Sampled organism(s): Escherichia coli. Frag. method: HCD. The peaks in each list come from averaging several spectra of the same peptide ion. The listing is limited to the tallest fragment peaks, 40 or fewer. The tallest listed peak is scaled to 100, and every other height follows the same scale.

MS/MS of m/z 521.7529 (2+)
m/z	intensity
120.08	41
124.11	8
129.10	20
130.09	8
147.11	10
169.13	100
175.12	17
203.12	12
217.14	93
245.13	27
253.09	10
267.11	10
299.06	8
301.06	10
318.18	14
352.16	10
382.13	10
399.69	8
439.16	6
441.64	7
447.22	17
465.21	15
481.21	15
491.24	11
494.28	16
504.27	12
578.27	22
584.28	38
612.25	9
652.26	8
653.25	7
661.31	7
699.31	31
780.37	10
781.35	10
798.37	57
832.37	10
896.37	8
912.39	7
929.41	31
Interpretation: IMVDHEGNK
Conf.: secure
Close rivals: n/a
Explained intensity: 62%
Protein's organism: Escherichia coli
Matched peaks:
* 147.11 = y1
* 318.18 = y3
* 447.22 = y4
* 584.28 = y5
* 699.31 = y6
* 798.37 = y7
* 399.69 = y7^2
* 929.41 = y8
* 465.21 = y8^2
* 245.13 = b2
* 129.10 = y1-H2O
* 130.09 = y1-NH3
* 780.37 = y7-H2O
* 781.35 = y7-NH3
* 912.39 = y8-NH3
* 578.27 = b5-H2O
* 217.14 = a2
* 253.09 = internal DH
* 267.11 = internal HE
* 352.16 = internal VDH
* 382.13 = internal DHE
* 439.16 = internal DHEG
* 481.21 = internal VDHE